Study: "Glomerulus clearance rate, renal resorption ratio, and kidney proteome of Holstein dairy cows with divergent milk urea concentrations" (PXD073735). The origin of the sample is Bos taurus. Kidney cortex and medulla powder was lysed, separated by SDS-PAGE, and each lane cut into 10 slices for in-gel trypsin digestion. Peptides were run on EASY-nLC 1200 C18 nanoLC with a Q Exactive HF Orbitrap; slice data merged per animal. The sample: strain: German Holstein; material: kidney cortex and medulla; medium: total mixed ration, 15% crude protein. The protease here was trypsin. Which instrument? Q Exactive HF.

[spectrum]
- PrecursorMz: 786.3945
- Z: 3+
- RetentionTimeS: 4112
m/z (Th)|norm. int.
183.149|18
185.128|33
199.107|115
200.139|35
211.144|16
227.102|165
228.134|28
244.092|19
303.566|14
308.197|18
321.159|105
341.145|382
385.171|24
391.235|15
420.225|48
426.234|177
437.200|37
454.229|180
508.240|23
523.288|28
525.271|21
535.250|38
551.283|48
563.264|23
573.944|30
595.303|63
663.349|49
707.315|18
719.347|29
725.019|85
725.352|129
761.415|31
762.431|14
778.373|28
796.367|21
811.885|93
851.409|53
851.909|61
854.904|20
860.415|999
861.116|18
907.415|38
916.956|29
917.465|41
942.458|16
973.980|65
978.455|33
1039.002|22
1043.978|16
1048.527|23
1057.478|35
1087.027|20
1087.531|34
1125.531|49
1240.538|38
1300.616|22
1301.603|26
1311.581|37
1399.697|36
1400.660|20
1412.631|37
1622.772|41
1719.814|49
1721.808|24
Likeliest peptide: AIPENLPPLTADFAEDKDVC(pam)K, 99%
Theoretical neutral mass: 2356.1621 Da; Precursor mass error: -0.2 ppm; Matched intensity: 83%; Cleavages seen: 16 of 20; Organism: Bos taurus; Peptide ends: one end was not made by the enzyme
Fragment matches:
860.415	y15^2+
341.145	internal PEN
454.229	internal IPEN
227.102	internal PE
725.352	y19^3+ iso1
199.107	internal PE-28
321.159	y2
811.885	y14^2+
725.019	y19^3+
973.980	y17^2+
595.303	internal PPLTAD
851.909	y15-17^2+
851.409	y15-18^2+
1125.531	y9
663.349	y5
1719.814	y15
420.225	y3
551.283	internal PENLP
1622.772	y14
917.465	y16^2+ iso1
1240.538	y10
535.250	y4
907.415	y7
1311.581	y11
1412.631	y12
200.139	internal NL-28
1087.531	y19^2+ iso1
978.455	y8
185.128	b2
916.956	y16^2+
228.134	internal NL
778.373	y6
508.240	b5-17
563.264	y9^2+
525.271	b5
1087.027	y19^2+
244.092	internal EN
183.149	internal IP-28
308.197	internal LPP
211.144	internal IP